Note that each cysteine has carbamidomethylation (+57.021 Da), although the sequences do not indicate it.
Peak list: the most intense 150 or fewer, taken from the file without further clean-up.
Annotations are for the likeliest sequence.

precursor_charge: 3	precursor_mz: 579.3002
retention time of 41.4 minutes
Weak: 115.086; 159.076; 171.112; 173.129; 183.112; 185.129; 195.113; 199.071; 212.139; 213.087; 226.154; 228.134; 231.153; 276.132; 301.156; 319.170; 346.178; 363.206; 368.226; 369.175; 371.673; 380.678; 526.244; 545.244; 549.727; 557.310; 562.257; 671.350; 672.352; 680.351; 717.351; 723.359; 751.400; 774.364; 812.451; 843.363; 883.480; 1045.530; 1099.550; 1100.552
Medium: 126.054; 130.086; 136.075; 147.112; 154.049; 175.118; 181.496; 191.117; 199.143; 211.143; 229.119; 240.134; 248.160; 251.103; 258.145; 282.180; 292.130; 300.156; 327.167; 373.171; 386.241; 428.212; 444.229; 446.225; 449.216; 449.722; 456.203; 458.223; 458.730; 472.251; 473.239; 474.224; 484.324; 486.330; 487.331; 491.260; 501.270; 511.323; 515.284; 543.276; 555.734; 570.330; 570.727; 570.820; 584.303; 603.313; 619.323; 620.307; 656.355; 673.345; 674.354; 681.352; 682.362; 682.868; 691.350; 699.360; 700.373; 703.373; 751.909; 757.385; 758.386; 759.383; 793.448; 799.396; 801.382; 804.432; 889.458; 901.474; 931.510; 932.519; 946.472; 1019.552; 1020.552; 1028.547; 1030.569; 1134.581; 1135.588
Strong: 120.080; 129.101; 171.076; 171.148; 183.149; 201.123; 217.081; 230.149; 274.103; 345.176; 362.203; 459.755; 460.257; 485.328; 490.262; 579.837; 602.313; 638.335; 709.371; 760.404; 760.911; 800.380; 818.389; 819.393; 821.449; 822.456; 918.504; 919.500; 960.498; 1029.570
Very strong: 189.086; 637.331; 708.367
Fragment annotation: 147.11 = y1; 248.16 = y2; 362.20 = y3; 490.26 = y4; 637.33 = y5; 319.17 = y5²⁺; 708.37 = y6; 821.45 = y7; 918.50 = y8; 459.76 = y8²⁺; 1019.55 = y9; 1134.58 = y10; 682.36 = y12²⁺; 760.40 = y14²⁺; 217.08 = b2; 274.10 = b3; 373.17 = b4; 602.31 = b6; 818.39 = b8; 458.22 = b9²⁺; 129.10 = y1-H2O; 130.09 = y1-NH3; 230.15 = y2-H2O; 345.18 = y3-NH3; 472.25 = y4-H2O; 473.24 = y4-NH3; 619.32 = y5-H2O; 620.31 = y5-NH3; 901.47 = y8-NH3; 501.27 = y9-H2O²⁺; 751.40 = y14-H2O²⁺; 199.07 = b2-H2O; 456.20 = b5-H2O; 584.30 = b6-H2O; 800.38 = b8-H2O; 449.22 = b9-H2O²⁺; 189.09 = a2; 173.13 = int. VT-CO; 183.11 = int. VT-H2O; 183.15 = int. PL-CO; 185.13 = int. LA; 201.12 = int. VT; 211.14 = int. PL; 240.13 = int. GVT-H2O; 258.15 = int. GVT; 276.13 = int. FQ; 282.18 = int. PLA; 386.24 = int. GVTK; 446.23 = int. TKN[Deamidated]T; 460.26 = int. LAFQ; 557.31 = int. PLAFQ; 671.35 = int. PLAFQN; 120.08 = Imm-F; 231.15 = y2-H2O+i; 346.18 = y3-NH3+i; 363.21 = y3+i; 449.72 = b9-H2O²⁺+i; 603.31 = b6+i; 638.34 = y5+i; 682.87 = y12²⁺+i; 709.37 = y6+i; 760.91 = y14²⁺+i; 801.38 = b8-H2O+i; 819.39 = b8+i; 822.46 = y7+i; 919.50 = y8+i; 1020.55 = y9+i; 1135.59 = y10+i
Sequences that fit:
#1 SEGVTKN[Deamidated]TPLAFQNTK | 98%
Monoisotopic mass: 1734.8788 Da
Mass error: -0.0 ppm
Matched intensity: 66%
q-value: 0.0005
Stretches of unproven order: S1-E2, T5-K6

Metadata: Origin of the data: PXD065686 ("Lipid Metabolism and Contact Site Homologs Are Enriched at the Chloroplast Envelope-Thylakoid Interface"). In terms of species, the sample is from Lathyrus oleraceus. The study asks how lipids move from the chloroplast envelope to the thylakoid membrane, testing for direct membrane contacts. Pea chloroplast membranes were split into inner envelope and thylakoid fractions and then separated on continuous sucrose gradients. Serial gradient fractions were profiled by proteomics to find proteins enriched in an intermediate-density membrane population. Pea chloroplasts were lysed, and membranes were separated on discontinuous then continuous sucrose gradients. Fractions were TCA-precipitated, gel-loaded and digested in-gel with trypsin. Peptides were run by nano-LC-MS/MS on a CSH C18 column with an Orbitrap Eclipse and searched with Mascot. Recorded for this sample: material: chloroplast membrane fraction; extract: sucrose gradient membrane fraction, in-gel tryptic digest. The digest was prepared with trypsin. Analysis was carried out on Orbitrap Eclipse.